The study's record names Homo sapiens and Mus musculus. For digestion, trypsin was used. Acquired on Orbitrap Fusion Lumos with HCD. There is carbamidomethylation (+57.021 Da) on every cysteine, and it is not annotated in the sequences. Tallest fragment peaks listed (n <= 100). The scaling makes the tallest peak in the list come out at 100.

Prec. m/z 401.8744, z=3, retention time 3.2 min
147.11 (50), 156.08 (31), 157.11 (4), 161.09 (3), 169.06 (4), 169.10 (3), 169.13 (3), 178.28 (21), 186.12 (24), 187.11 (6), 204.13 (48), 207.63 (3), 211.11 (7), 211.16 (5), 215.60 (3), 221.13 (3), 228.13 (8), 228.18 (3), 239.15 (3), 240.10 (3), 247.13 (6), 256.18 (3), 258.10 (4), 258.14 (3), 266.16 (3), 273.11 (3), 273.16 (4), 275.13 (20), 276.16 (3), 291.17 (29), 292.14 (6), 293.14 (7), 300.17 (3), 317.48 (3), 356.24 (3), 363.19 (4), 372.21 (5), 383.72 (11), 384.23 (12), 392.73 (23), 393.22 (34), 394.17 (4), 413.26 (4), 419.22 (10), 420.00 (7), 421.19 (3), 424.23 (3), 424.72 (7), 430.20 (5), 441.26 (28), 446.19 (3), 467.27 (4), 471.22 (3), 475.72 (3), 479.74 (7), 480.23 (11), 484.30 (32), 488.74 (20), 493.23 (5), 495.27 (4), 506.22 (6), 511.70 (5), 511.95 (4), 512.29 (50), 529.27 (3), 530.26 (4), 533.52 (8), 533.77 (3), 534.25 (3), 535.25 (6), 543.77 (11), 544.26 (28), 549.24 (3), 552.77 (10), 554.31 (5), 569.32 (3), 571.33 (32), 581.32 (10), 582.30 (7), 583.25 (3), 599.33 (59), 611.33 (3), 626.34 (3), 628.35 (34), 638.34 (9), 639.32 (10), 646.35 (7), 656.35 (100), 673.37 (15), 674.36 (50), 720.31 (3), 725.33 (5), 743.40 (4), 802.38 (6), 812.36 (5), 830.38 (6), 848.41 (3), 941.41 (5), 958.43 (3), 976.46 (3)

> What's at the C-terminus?
Lysine (K)

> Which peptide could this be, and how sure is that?
VQQGRTGNSEK
Estimated confidence: near certain

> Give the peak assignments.
147.11 = y1+; 276.16 = y2+; 363.19 = y3+; 534.25 = y5+; 848.41 = y8+; 424.72 = y8++; 488.74 = y9++; 552.77 = y10++; 228.13 = b2+; 569.32 = b5+; 258.14 = y2-H2O+; 479.74 = y9-H2O++; 480.23 = y9-NH3++; 543.77 = y10-H2O++; 544.26 = y10-NH3++; 211.11 = b2-NH3+
Probably co-isolated: RVQGASGK, charge 2, m/z 401.73; its peaks: 204.13 = y2+; 256.18 = b2+; 291.17 = y3+; 384.23 = b3+; 419.22 = y5+; 441.26 = b4+; 512.29 = b5+; 599.33 = b6+; 646.35 = y7+; 656.35 = b7+